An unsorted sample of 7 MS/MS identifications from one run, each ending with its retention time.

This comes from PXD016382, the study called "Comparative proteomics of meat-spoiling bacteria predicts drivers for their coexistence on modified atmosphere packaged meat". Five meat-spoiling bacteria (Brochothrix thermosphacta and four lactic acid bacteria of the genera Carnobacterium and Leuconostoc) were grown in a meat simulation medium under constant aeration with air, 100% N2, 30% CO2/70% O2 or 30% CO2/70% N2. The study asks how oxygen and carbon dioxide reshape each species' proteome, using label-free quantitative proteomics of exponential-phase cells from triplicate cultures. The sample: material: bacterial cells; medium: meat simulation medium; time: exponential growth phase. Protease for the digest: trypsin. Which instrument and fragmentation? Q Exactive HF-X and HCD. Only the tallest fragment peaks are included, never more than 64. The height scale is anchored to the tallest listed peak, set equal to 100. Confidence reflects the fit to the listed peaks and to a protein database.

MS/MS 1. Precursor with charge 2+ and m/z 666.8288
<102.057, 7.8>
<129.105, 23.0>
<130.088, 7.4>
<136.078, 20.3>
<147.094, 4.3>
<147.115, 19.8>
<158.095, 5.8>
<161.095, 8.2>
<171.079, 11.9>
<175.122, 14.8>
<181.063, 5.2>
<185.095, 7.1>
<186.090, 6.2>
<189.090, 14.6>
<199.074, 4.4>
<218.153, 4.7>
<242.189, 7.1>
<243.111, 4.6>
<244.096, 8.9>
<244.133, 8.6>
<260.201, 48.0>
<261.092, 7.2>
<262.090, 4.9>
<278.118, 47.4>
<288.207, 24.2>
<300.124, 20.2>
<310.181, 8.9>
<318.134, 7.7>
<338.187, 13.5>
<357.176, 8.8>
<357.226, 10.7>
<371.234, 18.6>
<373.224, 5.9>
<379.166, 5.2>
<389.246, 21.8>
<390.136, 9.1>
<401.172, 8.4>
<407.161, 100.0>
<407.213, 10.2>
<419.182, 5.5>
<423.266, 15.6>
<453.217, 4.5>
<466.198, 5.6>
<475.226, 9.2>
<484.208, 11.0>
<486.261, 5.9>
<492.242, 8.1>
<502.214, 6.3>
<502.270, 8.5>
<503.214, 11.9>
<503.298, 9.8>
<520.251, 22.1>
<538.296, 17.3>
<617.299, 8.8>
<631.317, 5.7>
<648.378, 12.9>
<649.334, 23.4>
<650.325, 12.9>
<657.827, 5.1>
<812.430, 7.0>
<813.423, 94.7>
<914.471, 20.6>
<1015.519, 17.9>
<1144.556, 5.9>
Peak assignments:
ion	m/z
y1	175.122
y3	373.224
y4	502.270
y5	617.299
y7	813.423
y7(2+)	407.213
y8	914.471
y9	1015.519
y10	1144.556
b2	189.090
b3	318.134
b4	419.182
y1-NH3	158.095
b2-H2O	171.079
b3-H2O	300.124
b4-H2O	401.172
a2	161.095
precursor-H2O(2+)	657.827
imm(E)	102.057
Assignment: TSETTPVN(+0.98)ETPR, 99%
Elution time: 29.9 minutes

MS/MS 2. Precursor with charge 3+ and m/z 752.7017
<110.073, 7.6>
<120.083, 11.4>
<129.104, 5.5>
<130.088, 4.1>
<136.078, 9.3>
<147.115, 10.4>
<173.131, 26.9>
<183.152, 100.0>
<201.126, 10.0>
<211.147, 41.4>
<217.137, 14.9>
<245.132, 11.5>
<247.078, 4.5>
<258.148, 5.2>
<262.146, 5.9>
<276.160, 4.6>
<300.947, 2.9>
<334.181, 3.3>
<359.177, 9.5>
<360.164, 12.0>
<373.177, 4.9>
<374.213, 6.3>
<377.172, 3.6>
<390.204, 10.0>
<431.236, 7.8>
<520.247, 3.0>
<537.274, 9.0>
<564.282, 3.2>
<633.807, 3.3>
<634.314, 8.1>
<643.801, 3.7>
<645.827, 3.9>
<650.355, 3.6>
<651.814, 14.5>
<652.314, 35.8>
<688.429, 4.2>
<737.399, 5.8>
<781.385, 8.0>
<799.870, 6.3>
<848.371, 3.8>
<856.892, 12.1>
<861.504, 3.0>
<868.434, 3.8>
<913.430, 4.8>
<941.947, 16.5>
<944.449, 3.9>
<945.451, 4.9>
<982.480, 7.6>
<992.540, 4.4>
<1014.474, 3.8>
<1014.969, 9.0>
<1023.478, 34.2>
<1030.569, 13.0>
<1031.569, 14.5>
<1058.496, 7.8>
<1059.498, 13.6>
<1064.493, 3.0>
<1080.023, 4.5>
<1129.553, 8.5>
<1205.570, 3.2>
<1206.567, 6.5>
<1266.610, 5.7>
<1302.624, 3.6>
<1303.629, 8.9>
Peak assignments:
ion	m/z
y1	147.115
y2	276.160
y3	390.204
y4	537.274
y5	650.355
y6	737.399
y7	868.434
y8	982.480
y9	1129.553
y10	1266.610
y10(2+)	633.807
y14(2+)	799.870
y15(2+)	856.892
y16(2+)	913.430
y17(2+)	941.947
y18(2+)	1023.478
y19(2+)	1080.023
b2	211.147
b3	374.213
b4	431.236
b11(2+)	564.282
y1-H2O	129.104
y1-NH3	130.088
y2-H2O	258.148
y3-NH3	373.177
y4-NH3	520.247
y15-NH3(2+)	848.371
y18-H2O(2+)	1014.474
y18-NH3(2+)	1014.969
a2	183.152
int(SL-CO)	173.131
int(SL)	201.126
int(IYG)	334.181
imm(H)	110.073
imm(F)	120.083
imm(Y)	136.078
Assignment: PIYGINGSGMHFNMSLFNEK, 99%
Elution time: 57.0 minutes

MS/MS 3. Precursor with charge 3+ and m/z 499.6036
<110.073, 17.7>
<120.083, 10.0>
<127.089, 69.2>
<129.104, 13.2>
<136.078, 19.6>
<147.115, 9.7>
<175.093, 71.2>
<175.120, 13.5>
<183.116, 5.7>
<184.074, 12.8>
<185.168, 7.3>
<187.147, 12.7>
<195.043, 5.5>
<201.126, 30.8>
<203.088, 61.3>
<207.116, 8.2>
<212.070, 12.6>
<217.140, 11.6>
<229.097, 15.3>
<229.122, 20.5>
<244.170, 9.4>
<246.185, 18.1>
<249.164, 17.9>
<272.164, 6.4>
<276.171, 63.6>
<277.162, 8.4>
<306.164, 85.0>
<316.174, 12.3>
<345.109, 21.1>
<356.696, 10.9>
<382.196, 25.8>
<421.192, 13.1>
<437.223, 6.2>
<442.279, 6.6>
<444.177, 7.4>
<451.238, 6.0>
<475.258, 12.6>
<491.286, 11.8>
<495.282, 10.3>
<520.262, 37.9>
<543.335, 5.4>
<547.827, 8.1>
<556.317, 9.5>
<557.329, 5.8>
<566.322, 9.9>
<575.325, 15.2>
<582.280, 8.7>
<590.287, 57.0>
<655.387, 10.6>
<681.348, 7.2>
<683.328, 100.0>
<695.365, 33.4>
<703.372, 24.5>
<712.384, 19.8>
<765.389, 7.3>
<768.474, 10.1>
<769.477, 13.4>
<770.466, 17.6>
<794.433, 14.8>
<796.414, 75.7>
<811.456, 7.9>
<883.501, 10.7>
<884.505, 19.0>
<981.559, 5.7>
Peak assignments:
ion	m/z
y1	147.115
y2	246.185
y4	475.258
y5	590.287
y6	703.372
b3	382.196
b4	495.282
b5	566.322
b6	695.365
b7	794.433
y1-H2O	129.104
a2	217.140
int(N(+0.98)ND)	345.109
int(N(+0.98)NDV)	444.177
int(HIAE)	451.238
imm(H)	110.073
Assignment: IMHIAEVLN(+0.98)NDVK, 95%
Elution time: 46.2 minutes

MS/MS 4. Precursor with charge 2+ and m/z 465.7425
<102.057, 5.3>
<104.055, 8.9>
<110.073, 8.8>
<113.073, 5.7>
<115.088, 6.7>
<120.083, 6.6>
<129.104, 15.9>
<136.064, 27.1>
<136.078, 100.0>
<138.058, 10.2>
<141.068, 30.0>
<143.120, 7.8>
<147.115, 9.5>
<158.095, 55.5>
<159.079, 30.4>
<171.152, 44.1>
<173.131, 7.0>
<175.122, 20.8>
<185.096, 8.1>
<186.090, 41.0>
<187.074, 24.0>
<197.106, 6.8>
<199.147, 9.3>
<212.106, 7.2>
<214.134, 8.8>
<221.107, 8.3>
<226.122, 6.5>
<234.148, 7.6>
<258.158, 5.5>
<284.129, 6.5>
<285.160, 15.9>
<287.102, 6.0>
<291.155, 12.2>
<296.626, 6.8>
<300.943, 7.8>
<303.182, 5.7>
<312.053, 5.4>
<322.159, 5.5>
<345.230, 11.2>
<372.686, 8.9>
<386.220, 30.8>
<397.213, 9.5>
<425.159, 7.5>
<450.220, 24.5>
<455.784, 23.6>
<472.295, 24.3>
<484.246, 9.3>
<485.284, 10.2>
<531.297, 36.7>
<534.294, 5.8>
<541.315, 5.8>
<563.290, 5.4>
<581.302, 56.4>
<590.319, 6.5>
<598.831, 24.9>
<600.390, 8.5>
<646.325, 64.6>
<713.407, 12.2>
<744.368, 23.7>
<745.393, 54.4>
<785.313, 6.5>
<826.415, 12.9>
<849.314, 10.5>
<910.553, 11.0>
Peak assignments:
ion	m/z
y1	175.122
y3	345.230
y5	531.297
y6	646.325
y7	745.393
b2	186.090
b3	285.160
a2	158.095
imm(E)	102.057
Assignment: NAVDGEGIR, 99%
Elution time: 28.8 minutes

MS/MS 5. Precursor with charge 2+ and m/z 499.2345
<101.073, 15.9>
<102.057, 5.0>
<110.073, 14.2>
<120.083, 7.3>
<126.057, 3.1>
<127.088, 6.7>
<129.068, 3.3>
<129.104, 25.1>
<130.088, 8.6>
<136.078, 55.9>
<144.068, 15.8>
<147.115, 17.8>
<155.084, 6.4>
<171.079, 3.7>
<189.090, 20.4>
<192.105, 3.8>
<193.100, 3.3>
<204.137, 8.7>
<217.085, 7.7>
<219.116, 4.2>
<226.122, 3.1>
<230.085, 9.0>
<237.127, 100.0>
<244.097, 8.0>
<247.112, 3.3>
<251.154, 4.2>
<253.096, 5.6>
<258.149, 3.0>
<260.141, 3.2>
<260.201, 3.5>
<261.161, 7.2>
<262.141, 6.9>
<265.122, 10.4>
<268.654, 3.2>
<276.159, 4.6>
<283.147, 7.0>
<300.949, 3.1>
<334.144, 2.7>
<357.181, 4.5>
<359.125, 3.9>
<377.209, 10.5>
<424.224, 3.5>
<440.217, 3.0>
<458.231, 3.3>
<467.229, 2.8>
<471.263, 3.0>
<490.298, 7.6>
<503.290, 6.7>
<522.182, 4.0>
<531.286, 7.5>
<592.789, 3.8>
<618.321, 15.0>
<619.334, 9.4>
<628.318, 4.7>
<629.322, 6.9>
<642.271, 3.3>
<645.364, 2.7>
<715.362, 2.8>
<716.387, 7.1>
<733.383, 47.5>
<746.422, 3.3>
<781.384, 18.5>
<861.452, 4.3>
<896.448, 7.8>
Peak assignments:
ion	m/z
y1	147.115
y2	260.201
y4	503.290
y5	618.321
y6	781.384
b2	217.085
y1-H2O	129.104
y1-NH3	130.088
a2	189.090
int(DQI)	357.181
int(DDQ)	359.125
imm(Q)	101.073
imm(Y)	136.078
Assignment: DTYDDQIK, 98%
Elution time: 30.5 minutes

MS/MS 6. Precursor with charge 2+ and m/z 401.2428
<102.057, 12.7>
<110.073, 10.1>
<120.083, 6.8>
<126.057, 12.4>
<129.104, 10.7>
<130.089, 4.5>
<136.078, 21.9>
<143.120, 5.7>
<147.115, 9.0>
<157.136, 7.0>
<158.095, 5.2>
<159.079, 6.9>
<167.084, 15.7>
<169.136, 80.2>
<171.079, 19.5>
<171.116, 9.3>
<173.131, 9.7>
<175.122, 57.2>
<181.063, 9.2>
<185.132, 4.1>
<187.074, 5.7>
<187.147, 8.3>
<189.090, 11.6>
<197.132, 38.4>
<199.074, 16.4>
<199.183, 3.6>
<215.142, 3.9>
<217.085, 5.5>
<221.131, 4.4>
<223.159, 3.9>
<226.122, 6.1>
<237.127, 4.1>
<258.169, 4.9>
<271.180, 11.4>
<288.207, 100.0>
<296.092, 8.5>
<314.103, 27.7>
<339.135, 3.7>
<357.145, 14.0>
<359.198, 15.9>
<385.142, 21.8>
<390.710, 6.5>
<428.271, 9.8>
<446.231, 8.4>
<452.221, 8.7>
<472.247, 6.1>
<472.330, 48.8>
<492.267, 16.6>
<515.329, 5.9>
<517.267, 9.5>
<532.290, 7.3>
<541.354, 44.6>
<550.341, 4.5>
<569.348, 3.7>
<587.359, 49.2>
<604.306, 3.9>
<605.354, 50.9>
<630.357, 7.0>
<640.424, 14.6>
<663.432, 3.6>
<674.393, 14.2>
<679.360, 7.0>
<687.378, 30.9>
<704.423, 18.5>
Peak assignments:
ion	m/z
y1	175.122
y4	492.267
y5	605.354
y6	704.423
b2	197.132
y1-NH3	158.095
y4-CH4SO	428.271
y5-CH4SO	541.354
y6-CH4SO	640.424
a2	169.136
Assignment: PVIAM(+15.99)VR, 98%
Elution time: 33.2 minutes

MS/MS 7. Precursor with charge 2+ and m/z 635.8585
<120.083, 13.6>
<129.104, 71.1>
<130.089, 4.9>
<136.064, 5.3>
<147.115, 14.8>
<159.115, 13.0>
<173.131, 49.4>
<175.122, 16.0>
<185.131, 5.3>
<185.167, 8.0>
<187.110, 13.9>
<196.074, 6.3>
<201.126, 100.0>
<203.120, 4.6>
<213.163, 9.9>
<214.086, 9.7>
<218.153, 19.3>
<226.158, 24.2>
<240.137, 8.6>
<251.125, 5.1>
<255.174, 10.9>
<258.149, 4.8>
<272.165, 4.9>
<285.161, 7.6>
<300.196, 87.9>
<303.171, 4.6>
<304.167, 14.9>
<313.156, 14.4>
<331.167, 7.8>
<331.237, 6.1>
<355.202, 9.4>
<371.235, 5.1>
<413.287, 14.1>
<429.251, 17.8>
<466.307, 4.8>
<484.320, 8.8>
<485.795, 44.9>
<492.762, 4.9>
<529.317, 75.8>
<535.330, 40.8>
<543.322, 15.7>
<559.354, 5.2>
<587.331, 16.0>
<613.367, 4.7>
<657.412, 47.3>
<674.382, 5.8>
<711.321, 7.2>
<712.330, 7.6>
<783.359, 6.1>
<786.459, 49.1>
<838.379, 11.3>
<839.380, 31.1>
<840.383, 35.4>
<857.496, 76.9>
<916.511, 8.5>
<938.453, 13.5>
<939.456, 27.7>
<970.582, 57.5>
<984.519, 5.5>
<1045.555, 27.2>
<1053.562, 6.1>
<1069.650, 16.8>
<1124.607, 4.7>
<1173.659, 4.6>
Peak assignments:
ion	m/z
y1	147.115
y2	218.153
y3	331.237
y5	559.354
y6	674.382
y8	916.511
y9	1045.555
y10	1173.659
y10(2+)	587.331
b2	226.158
b3	355.202
b9	1053.562
b10	1124.607
y1-H2O	129.104
y1-NH3	130.089
y2-NH3	201.126
y4-NH3	413.287
Assignment: PKEELDEVIAK, 99%
Elution time: 37.5 minutes